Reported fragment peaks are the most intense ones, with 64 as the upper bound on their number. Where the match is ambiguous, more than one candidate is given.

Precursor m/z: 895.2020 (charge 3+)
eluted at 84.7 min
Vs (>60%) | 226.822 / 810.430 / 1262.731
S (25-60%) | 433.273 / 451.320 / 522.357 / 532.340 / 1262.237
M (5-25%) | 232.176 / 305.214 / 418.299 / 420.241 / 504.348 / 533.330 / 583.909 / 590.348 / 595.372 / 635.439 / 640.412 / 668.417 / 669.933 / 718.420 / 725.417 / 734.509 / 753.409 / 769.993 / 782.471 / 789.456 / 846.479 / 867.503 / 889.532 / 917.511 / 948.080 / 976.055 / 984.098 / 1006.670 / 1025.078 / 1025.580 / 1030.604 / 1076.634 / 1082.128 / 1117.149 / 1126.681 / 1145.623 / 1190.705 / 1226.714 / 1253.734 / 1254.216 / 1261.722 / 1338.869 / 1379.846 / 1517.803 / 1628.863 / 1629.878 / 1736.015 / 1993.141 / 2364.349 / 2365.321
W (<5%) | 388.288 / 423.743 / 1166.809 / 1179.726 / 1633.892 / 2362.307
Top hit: (+304.21)-QVWAGAIDTVGDK(+304.21)VLAK(+304.21)
Confidence: 0.99
Modifications: a TMTpro tag on the N-terminus, a TMTpro tag on K13 and a TMTpro tag on K17; Elemental formula: C104[13C]21H206N24[15N]6O33; Calculated monoisotopic mass: 2682.5890 Da; Share of listed intensity explained: 44%; Cleavages seen: 14 of 16; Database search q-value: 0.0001; Neutral mass: 2682.584 Da; Residues the ladder does not order: T9-V10, G11-D12
Annotation: 305.214 = intact tag, 433.273 = b1, 451.320 = y1, 504.348 = a2, 522.357 = y2, 532.340 = b2, 583.909 = y5^2, 635.439 = y3, 669.933 = y7^2, 718.420 = b3, 734.509 = y4, 769.993 = y9^2, 789.456 = b4, 846.479 = b5, 889.532 = precursor-NH3^3, 917.511 = b6, 948.080 = y13^2, 1025.078 = b14^2, 1025.580 = b14^2 M+1, 1030.604 = b7, 1076.634 = y15^2, 1117.149 = b16^2, 1145.623 = b8, 1166.809 = y5, 1338.869 = y7, 1517.803 = b12

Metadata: Digest: trypsin. What were the spectra measured on? Orbitrap Fusion Lumos.